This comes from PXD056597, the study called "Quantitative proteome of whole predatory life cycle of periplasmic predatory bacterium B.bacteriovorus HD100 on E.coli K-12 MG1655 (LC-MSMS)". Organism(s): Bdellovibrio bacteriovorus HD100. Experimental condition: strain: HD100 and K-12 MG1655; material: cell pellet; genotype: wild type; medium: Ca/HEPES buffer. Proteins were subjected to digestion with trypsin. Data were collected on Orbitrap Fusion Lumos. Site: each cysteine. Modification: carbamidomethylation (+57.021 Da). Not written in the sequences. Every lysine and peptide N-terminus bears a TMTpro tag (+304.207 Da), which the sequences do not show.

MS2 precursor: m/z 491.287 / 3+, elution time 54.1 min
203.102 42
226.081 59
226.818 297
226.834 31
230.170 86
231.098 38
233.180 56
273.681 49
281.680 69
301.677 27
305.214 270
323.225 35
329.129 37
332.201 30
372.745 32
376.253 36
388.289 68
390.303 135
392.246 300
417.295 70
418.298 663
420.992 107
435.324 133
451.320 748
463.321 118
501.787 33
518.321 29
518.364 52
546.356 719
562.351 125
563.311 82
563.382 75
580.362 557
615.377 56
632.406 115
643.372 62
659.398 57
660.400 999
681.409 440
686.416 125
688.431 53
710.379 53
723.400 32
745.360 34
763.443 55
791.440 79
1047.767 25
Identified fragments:
m/z 451.320: y1+ +K
m/z 580.362: y2+ +E
m/z 681.409: y3+ +T
m/z 418.298: b1+ +L
m/z 546.356: b2+ +Q
m/z 660.400: b3+ +N
m/z 791.440: b4+ +M
m/z 562.351: y2-H2O+
m/z 281.680: y2-H2O++
m/z 332.201: y3-H2O++
m/z 643.372: b3-NH3+
m/z 390.303: a1+
m/z 518.364: a2+
m/z 632.406: a3+
m/z 763.443: a4+
m/z 203.102: internal TE-CO
m/z 231.098: internal TE
m/z 305.214: intact tag
Peptide candidates:
1) LQNMTEK - 0.99
PTMs: only the fixed ones; Molecular formula: C51[13C]14H112N12[15N]4O19S; Matched intensity: 70%; Measured neutral mass: 1470.839 Da; Residues whose order the peaks leave open: none